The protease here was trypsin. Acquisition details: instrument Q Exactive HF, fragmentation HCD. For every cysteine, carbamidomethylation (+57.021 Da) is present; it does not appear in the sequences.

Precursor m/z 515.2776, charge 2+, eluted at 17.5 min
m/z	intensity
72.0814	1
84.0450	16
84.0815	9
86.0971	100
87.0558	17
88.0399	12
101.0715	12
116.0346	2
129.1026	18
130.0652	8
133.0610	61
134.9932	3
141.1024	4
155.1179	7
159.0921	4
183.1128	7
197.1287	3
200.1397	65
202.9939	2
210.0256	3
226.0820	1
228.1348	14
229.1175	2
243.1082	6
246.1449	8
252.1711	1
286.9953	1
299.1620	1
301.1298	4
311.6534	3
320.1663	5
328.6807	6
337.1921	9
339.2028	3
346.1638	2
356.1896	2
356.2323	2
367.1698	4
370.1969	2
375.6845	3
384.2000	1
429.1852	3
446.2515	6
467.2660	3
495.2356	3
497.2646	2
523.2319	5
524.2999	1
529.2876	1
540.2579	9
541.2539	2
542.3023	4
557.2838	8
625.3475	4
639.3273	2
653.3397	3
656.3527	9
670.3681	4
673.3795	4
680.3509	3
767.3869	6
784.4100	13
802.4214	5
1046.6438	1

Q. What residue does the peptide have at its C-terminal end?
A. N, that is, asparagine.

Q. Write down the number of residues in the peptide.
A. Length: 8 residues.

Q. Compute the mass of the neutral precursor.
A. (m/z − 1.00728) × 2 = 1028.541 Da.

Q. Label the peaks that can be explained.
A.
m/z 133.0610: y1
m/z 246.1449: y2
m/z 802.4214: y6
m/z 228.1348: b2
m/z 356.2323: b3
m/z 656.3527: b5
m/z 328.6807: b5^2
m/z 784.4100: b6
m/z 116.0346: y1-17
m/z 229.1175: y2-17
m/z 339.2028: b3-17
m/z 524.2999: b4-18
m/z 639.3273: b5-17
m/z 320.1663: b5-17^2
m/z 767.3869: b6-17
m/z 384.2000: b6-17^2
m/z 87.0558: a1
m/z 200.1397: a2
m/z 243.1082: internal NQ
m/z 301.1298: internal WN
m/z 557.2838: internal KWNQ
m/z 84.0450: imm. Q-17
m/z 84.0815: imm. K-17
m/z 86.0971: imm. L/I
m/z 101.0715: imm. Q
m/z 159.0921: imm. W

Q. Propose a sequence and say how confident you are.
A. NIKWNQIN
How sure: firm

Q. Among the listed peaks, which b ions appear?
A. b2, b3, b5 and b6.